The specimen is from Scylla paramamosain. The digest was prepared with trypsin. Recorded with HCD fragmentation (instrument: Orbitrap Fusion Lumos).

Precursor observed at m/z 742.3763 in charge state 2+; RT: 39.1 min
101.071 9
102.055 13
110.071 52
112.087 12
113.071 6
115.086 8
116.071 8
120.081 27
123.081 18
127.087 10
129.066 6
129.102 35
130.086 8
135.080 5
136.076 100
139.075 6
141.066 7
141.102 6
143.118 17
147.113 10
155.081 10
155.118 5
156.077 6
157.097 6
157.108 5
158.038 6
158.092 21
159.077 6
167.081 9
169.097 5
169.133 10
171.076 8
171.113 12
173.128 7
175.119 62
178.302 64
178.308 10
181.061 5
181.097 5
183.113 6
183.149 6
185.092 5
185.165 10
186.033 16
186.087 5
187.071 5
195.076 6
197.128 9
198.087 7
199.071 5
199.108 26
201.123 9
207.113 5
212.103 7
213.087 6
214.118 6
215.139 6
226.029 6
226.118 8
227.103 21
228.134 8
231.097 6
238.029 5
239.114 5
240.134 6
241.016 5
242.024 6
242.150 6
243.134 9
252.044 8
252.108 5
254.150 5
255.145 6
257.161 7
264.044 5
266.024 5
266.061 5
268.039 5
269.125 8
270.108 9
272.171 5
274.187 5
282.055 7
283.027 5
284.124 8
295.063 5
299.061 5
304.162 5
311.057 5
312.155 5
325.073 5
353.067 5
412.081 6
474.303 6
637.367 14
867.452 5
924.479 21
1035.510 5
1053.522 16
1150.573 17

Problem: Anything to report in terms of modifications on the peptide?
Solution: No, there is none to report.

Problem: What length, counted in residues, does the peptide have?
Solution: Peptide length = 13 residues.

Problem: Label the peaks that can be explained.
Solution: {"y1": 175.119, "y2": 274.187, "y4": 474.303, "y5": 637.367, "y7": 867.452, "y8": 924.479, "y9": 1053.522, "y10": 1150.573, "b2": 171.113, "y1-H2O": 157.108, "y1-NH3": 158.092, "y2-NH3": 257.161, "y9-H2O": 1035.510, "a2": 143.118, "internal PEG": 284.124, "imm E": 102.055, "imm R-NH3": 112.087, "imm Y": 136.076}

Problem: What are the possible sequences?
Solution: VAYPEGTEYSLVR (99%)

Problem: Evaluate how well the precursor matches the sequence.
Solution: By calculation the m/z is 742.3750, which means an error of +1.7 ppm.

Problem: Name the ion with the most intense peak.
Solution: You are looking at imm Y at m/z 136.076, which corresponds to the immonium ion of tyrosine.